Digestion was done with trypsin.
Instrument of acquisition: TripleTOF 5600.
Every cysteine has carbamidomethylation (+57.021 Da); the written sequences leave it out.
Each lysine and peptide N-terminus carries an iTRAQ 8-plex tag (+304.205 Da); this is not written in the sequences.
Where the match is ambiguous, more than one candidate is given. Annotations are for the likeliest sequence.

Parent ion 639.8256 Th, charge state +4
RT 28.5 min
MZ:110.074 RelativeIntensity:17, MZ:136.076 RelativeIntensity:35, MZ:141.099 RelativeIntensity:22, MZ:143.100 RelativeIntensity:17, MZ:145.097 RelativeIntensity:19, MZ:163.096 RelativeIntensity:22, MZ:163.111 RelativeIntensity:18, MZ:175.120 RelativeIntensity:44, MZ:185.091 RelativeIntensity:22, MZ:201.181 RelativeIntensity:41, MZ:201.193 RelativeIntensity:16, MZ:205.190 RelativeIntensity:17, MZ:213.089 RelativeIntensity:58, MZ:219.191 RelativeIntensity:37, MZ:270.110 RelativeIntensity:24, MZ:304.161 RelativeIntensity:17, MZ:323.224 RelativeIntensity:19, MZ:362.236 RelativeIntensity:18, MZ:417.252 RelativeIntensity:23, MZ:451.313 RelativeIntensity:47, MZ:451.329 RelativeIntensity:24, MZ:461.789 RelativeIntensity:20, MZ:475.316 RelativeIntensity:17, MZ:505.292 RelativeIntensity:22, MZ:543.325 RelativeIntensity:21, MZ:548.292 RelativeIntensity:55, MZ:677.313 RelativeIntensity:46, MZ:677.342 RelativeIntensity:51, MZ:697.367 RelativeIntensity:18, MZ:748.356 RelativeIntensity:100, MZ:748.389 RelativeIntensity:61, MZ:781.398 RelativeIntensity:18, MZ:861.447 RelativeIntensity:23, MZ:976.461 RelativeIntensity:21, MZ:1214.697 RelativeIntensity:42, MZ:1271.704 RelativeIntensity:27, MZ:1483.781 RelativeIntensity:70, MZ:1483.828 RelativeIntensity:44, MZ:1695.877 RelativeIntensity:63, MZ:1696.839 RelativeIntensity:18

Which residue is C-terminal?
R, that is, arginine.

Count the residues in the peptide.
Number of residues: 17.

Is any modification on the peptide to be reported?
No modification to report.

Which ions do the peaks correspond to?
  175.120 y1
  304.161 y2
  417.252 y3
  548.292 y4
  677.342 y5
  748.356 y6
  861.447 y7
  976.461 y8
  543.325 b4(2+)
  1214.697 b5
  1271.704 b6
  1483.781 b8
  1695.877 b10
  185.091 PD-28 internal
  213.089 PD internal
  270.110 GPD internal
  136.076 imm Y

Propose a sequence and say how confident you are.
KGQYEGPDPDLAEMLER
P(correct): 0.99

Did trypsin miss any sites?
The missed-cleavage count is 1, with no cut after K1.

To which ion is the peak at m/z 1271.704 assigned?
m/z: 1271.704 | Ion: b6 | Description: the first 6 residues (KGQYEG), charge 1+

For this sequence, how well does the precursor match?
m/z (calc) = 639.8361; error = -16.3 ppm.

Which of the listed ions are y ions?
y1, y2, y3, y4, y5, y6, y7 and y8.